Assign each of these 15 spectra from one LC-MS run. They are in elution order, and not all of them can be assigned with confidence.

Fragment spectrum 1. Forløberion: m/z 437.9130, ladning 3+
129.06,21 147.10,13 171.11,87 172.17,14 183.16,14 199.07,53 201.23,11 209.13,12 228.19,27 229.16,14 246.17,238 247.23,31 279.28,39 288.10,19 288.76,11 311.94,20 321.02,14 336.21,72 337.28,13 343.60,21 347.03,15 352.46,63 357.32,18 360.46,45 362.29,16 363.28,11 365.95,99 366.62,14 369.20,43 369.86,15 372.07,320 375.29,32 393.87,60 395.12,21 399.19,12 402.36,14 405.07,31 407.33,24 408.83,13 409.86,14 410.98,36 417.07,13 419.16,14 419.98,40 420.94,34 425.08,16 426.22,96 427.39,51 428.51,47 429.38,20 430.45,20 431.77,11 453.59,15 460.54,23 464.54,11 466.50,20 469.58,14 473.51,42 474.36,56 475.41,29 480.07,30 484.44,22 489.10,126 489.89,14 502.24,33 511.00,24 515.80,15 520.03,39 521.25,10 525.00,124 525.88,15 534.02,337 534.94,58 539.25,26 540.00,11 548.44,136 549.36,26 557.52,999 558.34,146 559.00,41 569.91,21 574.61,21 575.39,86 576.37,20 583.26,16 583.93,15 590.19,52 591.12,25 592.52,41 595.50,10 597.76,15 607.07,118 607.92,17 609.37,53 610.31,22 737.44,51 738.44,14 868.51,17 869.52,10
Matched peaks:
246.17,y2 +VK
375.29,y3 +E
474.36,y4 +V
575.39,y5 +T
489.10,y9++
557.52,y10++ +H
372.07,y10+++
607.07,y11++ +V
336.21,b3 +VVH
407.33,b4 +A
609.37,b6 +SD
737.44,b7 +K
369.20,b7++
534.02,b10++ +TVE
228.19,y2-H2O
548.44,y10-H2O++
365.95,y10-H2O+++
525.00,b10-H2O++
171.11,a2
576.37,y5 iso1
610.31,b6 iso1
738.44,b7 iso1
Sequence: VVHASDKTVEVK
Probability correct: 99%
Modified residues: none
Intensity explained: 61%
Neutral mass: 1310.717 Da

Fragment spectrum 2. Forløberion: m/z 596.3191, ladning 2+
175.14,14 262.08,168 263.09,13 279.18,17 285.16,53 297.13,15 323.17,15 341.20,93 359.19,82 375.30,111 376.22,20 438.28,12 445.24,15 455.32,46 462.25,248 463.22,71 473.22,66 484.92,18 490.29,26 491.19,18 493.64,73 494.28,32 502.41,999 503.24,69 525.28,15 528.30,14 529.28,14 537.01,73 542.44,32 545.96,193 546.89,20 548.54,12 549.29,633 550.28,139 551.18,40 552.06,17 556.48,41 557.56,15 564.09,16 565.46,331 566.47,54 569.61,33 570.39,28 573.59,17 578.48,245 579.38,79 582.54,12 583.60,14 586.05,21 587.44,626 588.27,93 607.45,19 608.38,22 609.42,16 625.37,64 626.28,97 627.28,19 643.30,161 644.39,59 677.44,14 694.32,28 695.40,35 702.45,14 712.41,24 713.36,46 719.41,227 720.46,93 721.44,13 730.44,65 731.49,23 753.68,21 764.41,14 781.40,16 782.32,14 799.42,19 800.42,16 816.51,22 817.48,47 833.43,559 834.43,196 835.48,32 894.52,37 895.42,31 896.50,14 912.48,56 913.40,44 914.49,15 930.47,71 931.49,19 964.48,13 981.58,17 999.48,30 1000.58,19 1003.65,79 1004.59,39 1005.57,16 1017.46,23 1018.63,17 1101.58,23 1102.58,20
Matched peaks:
262.08,y2 +SR
375.30,y3 +L
462.25,y4 +S
549.29,y5 +S
719.41,y6 +K(+42.01)
833.43,y7 +N
1003.65,y8 +K(+42.01)
502.41,y8++
545.96,y9++ +S
359.19,b3 +TSK(+42.01)
473.22,b4 +N
643.30,b5 +K(+42.01)
730.44,b6 +S
817.48,b7 +S
930.47,b8 +L
1017.46,b9 +S
341.20,b3-H2O
455.32,b4-H2O
625.37,b5-H2O
626.28,b5-NH3
712.41,b6-H2O
713.36,b6-NH3
912.48,b8-H2O
999.48,b9-H2O
587.44,precursor-H2O++
376.22,y3 iso1
463.22,y4 iso1
550.28,y5 iso1
627.28,b5-NH3 iso1
644.39,b5 iso1
720.46,y6 iso1
731.49,b6 iso1
834.43,y7 iso1
931.49,b8 iso1
1004.59,y8 iso1
1018.63,b9 iso1
Sequence: TSK(+42.01)NK(+42.01)SSLSR
Probability correct: 90%
Modified residues: acetylation on K3 and acetylation on K5
Intensity explained: 72%
Neutral mass: 1190.624 Da

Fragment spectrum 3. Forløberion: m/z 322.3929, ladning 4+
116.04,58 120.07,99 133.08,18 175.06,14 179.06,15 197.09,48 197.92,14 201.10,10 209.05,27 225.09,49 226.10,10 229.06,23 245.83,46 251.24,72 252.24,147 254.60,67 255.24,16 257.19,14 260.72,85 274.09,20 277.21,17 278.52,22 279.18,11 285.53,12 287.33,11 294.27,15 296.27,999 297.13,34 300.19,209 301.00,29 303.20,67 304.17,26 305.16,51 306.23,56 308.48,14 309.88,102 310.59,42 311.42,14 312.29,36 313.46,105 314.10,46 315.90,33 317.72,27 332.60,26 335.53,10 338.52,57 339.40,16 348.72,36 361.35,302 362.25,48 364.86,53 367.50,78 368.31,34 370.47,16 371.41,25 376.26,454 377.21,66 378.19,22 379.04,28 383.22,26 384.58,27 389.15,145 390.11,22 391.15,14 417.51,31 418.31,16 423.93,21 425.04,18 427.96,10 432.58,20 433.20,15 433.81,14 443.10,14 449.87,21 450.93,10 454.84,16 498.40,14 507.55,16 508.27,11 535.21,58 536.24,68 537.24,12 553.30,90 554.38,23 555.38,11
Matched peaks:
312.29,y2 +HR
383.22,y3 +A
260.72,y4++ +H
296.27,y5++ +A
376.26,y6++ +C(+57.02)
300.19,y7+++ +F
274.09,b2 +C(+57.02)L
389.15,b3 +D
536.24,b4 +F
361.35,a3
120.07,F immonium
390.11,b3 iso1
537.24,b4 iso1
Sequence: C(+57.02)LDFC(+57.02)AHAHR
Probability correct: 99%
Modified residues: carbamidomethylation on C1 and carbamidomethylation on C5
Intensity explained: 51%
Neutral mass: 1285.542 Da
Cleavage: one end was not made by the enzyme

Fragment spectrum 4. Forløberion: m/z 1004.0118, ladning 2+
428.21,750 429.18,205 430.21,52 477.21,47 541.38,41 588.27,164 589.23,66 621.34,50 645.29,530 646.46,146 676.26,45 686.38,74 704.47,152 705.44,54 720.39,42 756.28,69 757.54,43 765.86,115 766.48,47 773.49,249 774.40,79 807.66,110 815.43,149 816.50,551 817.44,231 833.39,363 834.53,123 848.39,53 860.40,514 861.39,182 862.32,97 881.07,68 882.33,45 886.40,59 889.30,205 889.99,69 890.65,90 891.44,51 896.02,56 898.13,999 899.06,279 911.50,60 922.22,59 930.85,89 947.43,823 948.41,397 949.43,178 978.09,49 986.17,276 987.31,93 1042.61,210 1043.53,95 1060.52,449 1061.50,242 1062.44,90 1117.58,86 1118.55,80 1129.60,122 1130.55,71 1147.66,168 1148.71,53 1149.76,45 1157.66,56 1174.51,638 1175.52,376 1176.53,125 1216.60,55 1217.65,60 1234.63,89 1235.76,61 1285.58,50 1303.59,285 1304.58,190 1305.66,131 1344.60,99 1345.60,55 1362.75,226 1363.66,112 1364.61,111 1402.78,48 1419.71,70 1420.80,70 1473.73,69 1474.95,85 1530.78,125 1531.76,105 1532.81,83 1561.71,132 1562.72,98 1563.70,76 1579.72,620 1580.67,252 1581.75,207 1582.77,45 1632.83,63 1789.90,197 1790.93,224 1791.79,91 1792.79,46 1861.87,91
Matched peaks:
428.21,y4
588.27,y5 +C(+57.02)
645.29,y6 +G
773.49,y7 +Q
860.40,y8 +S
947.43,y9 +S
1117.58,y10 +K(+42.01)
1174.51,y11 +G
1303.59,y12 +E
1473.73,y13 +K(+42.01)
1530.78,y14 +G
765.86,y14++
816.50,y15++ +T
898.13,y16++ +Y
477.21,b4
704.47,b6 +GK(+42.01)
833.39,b7 +E
1060.52,b9 +GK(+42.01)
1147.66,b10 +S
1234.63,b11 +S
1362.75,b12 +Q
1419.71,b13 +G
1579.72,b14 +C(+57.02)
1789.90,b16 +PI
756.28,y7-NH3
1285.58,y12-H2O
686.38,b6-H2O
815.43,b7-H2O
1042.61,b9-H2O
1129.60,b10-H2O
1216.60,b11-H2O
1217.65,b11-NH3
1344.60,b12-H2O
1402.78,b13-NH3
1561.71,b14-H2O
429.18,y4 iso1
589.23,y5 iso1
646.46,y6 iso1
705.44,b6 iso1
774.40,y7 iso1
834.53,b7 iso1
861.39,y8 iso1
948.41,y9 iso1
1061.50,b9 iso1
1148.71,b10 iso1
1175.52,y11 iso1
1235.76,b11 iso1
1304.58,y12 iso1
1363.66,b12 iso1
1420.80,b13 iso1
1531.76,y14 iso1
1580.67,b14 iso1
1790.93,b16 iso1
Sequence: VIYTGK(+42.01)EGK(+42.01)SSQGC(+57.02)PIAK
Probability correct: 90%
Modified residues: acetylation on K6, acetylation on K9 and carbamidomethylation on C14
Intensity explained: 74%
Neutral mass: 2006.009 Da

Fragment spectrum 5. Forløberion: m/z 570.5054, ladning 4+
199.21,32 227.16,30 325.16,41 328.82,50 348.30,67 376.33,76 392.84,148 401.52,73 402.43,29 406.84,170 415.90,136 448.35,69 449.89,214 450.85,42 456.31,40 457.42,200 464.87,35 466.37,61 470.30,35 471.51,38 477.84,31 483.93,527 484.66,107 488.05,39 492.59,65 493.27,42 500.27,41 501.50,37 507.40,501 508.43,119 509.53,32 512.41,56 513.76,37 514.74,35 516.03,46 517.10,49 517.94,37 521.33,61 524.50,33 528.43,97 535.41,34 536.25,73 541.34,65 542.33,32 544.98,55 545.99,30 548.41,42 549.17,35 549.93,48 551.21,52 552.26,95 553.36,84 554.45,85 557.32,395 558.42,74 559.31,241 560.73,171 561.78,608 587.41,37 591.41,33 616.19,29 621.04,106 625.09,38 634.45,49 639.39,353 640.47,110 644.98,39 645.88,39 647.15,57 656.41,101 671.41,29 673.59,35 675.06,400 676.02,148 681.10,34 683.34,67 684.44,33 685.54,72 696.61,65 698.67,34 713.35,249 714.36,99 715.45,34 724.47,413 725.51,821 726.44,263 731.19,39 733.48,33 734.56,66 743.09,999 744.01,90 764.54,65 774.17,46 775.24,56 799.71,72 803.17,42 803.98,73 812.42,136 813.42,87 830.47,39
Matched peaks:
449.89,y7++
507.40,y8++ +D
639.39,y10++ +C(+47.98)L
675.06,y11++ +A
725.51,y12++ +T
483.93,y12+++
830.47,b8
415.90,b8++
656.41,b6-H2O
713.35,b7-H2O
812.42,b8-H2O
Sequence: EGRPFSGVTAC(+47.98)LDFC(+57.02)AHAHR
Probability correct: 85%
Modified residues: trioxidation on C11 and carbamidomethylation on C15
Intensity explained: 30%
Neutral mass: 2277.992 Da

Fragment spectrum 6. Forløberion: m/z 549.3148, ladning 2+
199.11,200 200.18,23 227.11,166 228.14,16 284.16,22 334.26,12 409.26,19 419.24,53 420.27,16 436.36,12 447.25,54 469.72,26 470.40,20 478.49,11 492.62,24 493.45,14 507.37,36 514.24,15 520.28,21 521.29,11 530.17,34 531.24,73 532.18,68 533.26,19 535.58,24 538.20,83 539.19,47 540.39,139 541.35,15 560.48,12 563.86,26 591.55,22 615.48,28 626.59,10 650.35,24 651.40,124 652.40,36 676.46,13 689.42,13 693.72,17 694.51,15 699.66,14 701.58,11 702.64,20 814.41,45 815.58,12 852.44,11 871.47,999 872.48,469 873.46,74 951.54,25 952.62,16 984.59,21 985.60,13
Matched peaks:
409.26,y3 +YVK
538.20,y4 +E
651.40,y5 +L
814.41,y6 +Y
871.47,y7 +G
984.59,y8 +I
227.11,b2 +LI
284.16,b3 +G
447.25,b4 +Y
689.42,b6 +LE
852.44,b7 +Y
951.54,b8 +V
520.28,y4-H2O
199.11,a2
419.24,a4
540.39,precursor-H2O++
652.40,y5 iso1
815.58,y6 iso1
872.48,y7 iso1
952.62,b8 iso1
985.60,y8 iso1
Sequence: LIGYLEYVK
Probability correct: 99%
Modified residues: none
Intensity explained: 76%
Neutral mass: 1096.615 Da
Cleavage: one end was not made by the enzyme

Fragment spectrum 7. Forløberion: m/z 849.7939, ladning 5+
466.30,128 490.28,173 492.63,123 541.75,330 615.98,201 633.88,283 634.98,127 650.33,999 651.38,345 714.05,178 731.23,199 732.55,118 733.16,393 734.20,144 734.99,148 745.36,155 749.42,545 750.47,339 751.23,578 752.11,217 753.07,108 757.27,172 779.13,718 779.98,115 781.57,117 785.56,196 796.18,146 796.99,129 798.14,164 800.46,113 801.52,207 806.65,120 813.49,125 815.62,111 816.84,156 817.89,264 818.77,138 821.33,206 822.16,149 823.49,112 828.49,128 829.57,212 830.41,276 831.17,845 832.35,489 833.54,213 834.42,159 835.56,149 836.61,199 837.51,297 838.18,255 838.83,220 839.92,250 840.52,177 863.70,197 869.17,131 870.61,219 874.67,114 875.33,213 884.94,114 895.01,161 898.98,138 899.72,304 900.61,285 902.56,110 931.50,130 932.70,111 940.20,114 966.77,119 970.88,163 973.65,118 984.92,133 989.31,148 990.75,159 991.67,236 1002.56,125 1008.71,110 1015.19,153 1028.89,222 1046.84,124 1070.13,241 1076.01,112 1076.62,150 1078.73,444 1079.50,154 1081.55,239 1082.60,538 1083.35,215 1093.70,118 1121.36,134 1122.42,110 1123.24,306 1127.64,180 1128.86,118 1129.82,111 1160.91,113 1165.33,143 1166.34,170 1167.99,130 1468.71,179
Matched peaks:
490.28,y4
650.33,y5 +C(+57.02)
749.42,y6 +V
1093.70,y10
1468.71,y13 +M(+15.99)NN
1121.36,y19++
731.23,b7
830.41,b8 +V
931.50,b9 +T
1002.56,b10 +A
884.94,b16++
651.38,y5 iso1
750.47,y6 iso1
Sequence: EGRPFSGVTAC(+57.02)LDFC(+57.02)AHPHRDIHNM(+15.99)NNGSTVVC(+57.02)TLTR with an M+2 precursor
Probability correct: 75%
Could also be: EGRPFSGVTAC(+57.02)LDFC(+57.02)AHPHRDIHNM(+15.99)NN(+0.98)GSTVVC(+57.02)TLTR with an M+1 precursor (5%)
Neutral mass: 4243.933 Da (M+2 peak)

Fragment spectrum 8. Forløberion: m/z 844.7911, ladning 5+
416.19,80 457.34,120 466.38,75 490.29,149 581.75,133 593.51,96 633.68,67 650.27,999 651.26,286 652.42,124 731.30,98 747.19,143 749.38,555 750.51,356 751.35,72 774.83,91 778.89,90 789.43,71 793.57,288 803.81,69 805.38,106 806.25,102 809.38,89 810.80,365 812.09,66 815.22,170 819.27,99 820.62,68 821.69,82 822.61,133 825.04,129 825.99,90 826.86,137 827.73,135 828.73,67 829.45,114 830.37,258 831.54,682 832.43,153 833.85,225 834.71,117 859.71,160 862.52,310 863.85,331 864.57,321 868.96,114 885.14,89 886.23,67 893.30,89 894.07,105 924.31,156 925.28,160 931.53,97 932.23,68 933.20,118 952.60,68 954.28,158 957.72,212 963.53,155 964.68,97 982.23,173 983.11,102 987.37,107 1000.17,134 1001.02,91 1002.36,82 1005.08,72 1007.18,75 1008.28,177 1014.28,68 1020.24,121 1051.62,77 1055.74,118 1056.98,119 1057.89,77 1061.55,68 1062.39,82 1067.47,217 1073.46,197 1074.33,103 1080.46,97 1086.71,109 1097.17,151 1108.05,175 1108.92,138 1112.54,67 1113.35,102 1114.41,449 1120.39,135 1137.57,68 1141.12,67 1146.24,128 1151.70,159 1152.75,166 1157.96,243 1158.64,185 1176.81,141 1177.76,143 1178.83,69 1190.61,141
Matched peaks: no ion series assigned
Sequence: no peptide assigned
Neutral mass: 4218.919 Da

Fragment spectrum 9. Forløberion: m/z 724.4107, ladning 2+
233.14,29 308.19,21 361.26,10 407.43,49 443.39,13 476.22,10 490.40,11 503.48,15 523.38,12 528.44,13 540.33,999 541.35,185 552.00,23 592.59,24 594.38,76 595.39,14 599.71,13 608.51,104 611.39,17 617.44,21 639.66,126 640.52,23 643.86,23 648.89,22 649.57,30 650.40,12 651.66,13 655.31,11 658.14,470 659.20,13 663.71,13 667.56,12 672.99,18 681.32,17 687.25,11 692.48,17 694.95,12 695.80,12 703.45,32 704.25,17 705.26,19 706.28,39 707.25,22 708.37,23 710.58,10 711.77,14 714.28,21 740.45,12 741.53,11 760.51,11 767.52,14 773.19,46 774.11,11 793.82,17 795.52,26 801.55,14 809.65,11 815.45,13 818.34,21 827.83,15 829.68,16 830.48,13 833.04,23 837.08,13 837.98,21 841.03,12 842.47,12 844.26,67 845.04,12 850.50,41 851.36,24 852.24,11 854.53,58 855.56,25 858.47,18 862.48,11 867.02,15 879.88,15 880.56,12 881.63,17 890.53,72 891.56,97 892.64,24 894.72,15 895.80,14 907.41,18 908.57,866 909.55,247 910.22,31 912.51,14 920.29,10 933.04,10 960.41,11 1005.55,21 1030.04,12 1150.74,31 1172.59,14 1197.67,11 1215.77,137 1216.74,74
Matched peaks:
233.14,y2 +VD
540.33,y5 +PPI
854.53,y8 +NSL
1150.74,y12
594.38,b7
708.37,b8 +N
795.52,b9 +S
908.57,b10 +L
1005.55,b11 +P
1215.77,b13 +PI
890.53,b10-H2O
891.56,b10-NH3
541.35,y5 iso1
595.39,b7 iso1
855.56,y8 iso1
892.64,b10-NH3 iso1
909.55,b10 iso1
1216.74,b13 iso1
Sequence: LIAGPAANSLPPIVD
Probability correct: 99%
Modified residues: none
Intensity explained: 59%
Neutral mass: 1446.807 Da
Cleavage: one end was not made by the enzyme

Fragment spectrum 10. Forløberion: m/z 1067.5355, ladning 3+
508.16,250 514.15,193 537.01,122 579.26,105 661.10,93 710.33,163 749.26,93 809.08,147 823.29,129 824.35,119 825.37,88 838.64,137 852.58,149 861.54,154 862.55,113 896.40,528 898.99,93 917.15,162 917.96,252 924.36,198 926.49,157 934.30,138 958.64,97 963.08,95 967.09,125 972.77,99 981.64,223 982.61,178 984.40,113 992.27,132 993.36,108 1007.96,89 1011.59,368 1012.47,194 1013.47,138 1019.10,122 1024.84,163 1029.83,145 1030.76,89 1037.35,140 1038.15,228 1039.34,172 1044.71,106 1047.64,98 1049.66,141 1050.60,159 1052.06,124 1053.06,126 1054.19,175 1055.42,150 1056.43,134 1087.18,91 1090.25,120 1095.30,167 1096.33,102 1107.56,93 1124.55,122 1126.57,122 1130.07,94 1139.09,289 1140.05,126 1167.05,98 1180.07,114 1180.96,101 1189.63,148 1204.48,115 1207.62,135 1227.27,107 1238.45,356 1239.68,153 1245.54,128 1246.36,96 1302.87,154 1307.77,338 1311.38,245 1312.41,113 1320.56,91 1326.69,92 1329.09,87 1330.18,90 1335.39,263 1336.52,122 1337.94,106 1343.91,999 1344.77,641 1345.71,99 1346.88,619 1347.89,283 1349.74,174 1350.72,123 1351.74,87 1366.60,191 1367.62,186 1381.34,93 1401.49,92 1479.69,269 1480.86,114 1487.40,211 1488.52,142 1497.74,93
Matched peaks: no ion series assigned
Sequence: unknown
Neutral mass: 3199.585 Da

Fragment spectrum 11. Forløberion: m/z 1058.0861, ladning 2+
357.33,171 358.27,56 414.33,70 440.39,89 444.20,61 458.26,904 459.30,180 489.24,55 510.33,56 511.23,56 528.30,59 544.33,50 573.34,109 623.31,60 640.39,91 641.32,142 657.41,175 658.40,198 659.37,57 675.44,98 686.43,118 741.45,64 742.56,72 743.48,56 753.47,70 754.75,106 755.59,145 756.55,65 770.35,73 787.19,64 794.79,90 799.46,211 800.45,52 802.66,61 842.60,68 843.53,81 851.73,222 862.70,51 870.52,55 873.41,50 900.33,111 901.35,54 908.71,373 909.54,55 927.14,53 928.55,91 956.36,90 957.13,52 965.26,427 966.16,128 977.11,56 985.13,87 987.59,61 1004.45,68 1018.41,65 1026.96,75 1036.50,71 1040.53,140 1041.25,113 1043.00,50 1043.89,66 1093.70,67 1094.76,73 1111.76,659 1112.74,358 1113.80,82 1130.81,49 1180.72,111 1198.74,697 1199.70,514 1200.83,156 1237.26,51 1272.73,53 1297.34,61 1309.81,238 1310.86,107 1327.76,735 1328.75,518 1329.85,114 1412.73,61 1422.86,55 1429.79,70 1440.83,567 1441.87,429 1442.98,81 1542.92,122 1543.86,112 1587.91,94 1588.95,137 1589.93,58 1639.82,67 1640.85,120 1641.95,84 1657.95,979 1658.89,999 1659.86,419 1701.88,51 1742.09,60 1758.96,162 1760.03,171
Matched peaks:
357.33,y3 +PIK
458.26,y4 +T
573.34,y5 +D
686.43,y6 +L
799.46,y7 +L
1111.76,y10 +PSK
1198.74,y11 +S
1327.76,y12 +E
1440.83,y13 +I
1587.91,y14 +F
794.79,y14++
1701.88,y15 +N
851.73,y15++
908.71,y16++ +N
965.26,y17++ +L
414.33,b4
528.30,b5 +N
675.44,b6 +F
1004.45,b9 +IES
1429.79,b13
1542.92,b14 +L
1657.95,b15 +D
1758.96,b16 +T
928.55,b17++ +P
985.13,b18++ +I
440.39,y4-H2O
1093.70,y10-H2O
1094.76,y10-NH3
1180.72,y11-H2O
1309.81,y12-H2O
1422.86,y13-H2O
510.33,b5-H2O
511.23,b5-NH3
657.41,b6-H2O
658.40,b6-NH3
770.35,b7-H2O
987.59,b9-NH3
1412.73,b13-NH3
1639.82,b15-H2O
1640.85,b15-NH3
358.27,y3 iso1
459.30,y4 iso1
659.37,b6-NH3 iso1
800.45,y7 iso1
1112.74,y10 iso1
1199.70,y11 iso1
1310.86,y12-H2O iso1
1328.75,y12 iso1
1441.87,y13 iso1
1543.86,b14 iso1
1641.95,b15-NH3 iso1
1658.89,b15 iso1
1760.03,b16 iso1
Sequence: SVLNNFIESPSKLLDTPIK
Probability correct: 99%
Modified residues: none
Intensity explained: 76%
Neutral mass: 2114.158 Da
Cleavage: one end was not made by the enzyme

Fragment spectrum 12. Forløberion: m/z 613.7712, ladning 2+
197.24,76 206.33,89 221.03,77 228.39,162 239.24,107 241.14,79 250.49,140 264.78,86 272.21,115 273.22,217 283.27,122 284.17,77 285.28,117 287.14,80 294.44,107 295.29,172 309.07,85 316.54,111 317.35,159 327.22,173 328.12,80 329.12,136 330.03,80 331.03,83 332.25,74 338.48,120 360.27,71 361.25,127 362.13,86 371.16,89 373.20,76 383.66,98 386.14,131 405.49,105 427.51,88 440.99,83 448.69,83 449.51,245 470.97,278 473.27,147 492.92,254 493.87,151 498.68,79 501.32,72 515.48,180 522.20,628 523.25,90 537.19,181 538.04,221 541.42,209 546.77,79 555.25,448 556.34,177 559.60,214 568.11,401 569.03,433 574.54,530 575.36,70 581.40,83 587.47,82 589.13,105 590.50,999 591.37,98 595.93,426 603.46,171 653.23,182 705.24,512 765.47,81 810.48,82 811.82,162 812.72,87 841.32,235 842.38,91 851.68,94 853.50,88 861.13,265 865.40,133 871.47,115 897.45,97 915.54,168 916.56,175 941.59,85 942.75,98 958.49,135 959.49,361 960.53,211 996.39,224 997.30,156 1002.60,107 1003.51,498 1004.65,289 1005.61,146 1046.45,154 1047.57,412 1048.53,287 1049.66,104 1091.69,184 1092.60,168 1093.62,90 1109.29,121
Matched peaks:
522.20,y4
653.23,y5 +M
841.32,y7 +ST
386.14,b3 +AQW
473.27,b4 +S
705.24,b6 +TM
996.39,b8 +C(+57.02)M
523.25,y4 iso1
842.38,y7 iso1
997.30,b8 iso1
Sequence: AQWSTMC(+57.02)MLV
Probability correct: 90%
Modified residues: carbamidomethylation on C7
Intensity explained: 14%
Neutral mass: 1225.528 Da
Cleavage: one end was not made by the enzyme

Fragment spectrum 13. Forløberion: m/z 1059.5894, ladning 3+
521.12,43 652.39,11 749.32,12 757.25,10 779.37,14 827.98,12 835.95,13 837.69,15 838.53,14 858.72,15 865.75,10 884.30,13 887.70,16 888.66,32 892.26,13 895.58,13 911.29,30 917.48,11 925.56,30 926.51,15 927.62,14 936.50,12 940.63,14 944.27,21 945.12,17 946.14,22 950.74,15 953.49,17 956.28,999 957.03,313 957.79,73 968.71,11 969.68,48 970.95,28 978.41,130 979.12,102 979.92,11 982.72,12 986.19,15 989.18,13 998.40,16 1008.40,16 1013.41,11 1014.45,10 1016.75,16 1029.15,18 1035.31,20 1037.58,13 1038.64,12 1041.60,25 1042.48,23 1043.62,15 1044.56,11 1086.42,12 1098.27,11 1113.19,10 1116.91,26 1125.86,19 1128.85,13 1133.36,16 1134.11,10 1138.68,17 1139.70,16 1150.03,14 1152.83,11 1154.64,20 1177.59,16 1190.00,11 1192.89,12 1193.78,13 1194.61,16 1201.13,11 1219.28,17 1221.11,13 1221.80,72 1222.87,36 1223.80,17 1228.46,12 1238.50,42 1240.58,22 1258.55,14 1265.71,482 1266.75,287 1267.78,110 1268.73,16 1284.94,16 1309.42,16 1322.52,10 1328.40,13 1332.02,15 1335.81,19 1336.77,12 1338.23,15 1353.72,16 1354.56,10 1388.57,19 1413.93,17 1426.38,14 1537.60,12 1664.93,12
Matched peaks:
1041.60,b11
Sequence: NISLAVATSSPTLARTSTDLQVLAARGAHVR
Probability correct: 15%
Could also be: VKPAVFDLLLAVGIAAYLGMAYVAVQHFSL (10%)
Neutral mass: 3175.746 Da

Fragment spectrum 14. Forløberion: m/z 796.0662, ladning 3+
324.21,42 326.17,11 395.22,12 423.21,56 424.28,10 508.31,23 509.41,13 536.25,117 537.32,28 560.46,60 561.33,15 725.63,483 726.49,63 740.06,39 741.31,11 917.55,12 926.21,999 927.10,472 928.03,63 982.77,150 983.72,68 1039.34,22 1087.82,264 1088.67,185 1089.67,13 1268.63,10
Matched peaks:
560.46,y10++
740.06,y13++ +LMD
926.21,y16++ +PC(+57.02)D
982.77,y17++ +I
1039.34,y18++ +L
1087.82,y19++ +P
725.63,y19+++
423.21,b4
536.25,b5 +I
508.31,a5
424.28,b4 iso1
537.32,b5 iso1
Sequence: PDPLIPC(+57.02)DLMDGRDAFLTLAR
Probability correct: 90%
Modified residues: carbamidomethylation on C7
Intensity explained: 69%
Neutral mass: 2385.177 Da
Cleavage: one end was not made by the enzyme

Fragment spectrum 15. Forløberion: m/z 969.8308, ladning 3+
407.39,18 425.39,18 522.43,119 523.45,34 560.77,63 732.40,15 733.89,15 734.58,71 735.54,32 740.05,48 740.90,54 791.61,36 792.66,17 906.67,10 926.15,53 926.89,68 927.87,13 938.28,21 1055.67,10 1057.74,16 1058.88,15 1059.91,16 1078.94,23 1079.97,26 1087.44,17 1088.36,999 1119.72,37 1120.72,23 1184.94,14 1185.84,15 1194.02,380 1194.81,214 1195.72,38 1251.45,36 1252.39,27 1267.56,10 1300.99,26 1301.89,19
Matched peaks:
791.61,y7
1119.72,y10 +GRD
740.05,y13++ +LMD
926.15,y16++ +PC(+57.02)D
1194.02,y21++
1251.45,y22++ +D
1300.99,y23++ +V
407.39,b4
522.43,b5 +D
734.58,b7 +PD
1057.74,b10 +PLI
523.45,b5 iso1
735.54,b7 iso1
792.66,y7 iso1
1120.72,y10 iso1
Sequence: PPIVDPDPLIPC(+57.02)DLMDGRDAFLTLAR
Probability correct: 90%
Modified residues: carbamidomethylation on C12
Intensity explained: 35%
Neutral mass: 2906.471 Da
Cleavage: one end was not made by the enzyme

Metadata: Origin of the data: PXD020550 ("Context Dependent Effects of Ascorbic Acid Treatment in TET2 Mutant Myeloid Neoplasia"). The material is from Homo sapiens. Digestion was done with trypsin. Spectra from LTQ Orbitrap Elite, fragmentation method CID. Fragments were measured at unit resolution, so match them within 0.5 m/z.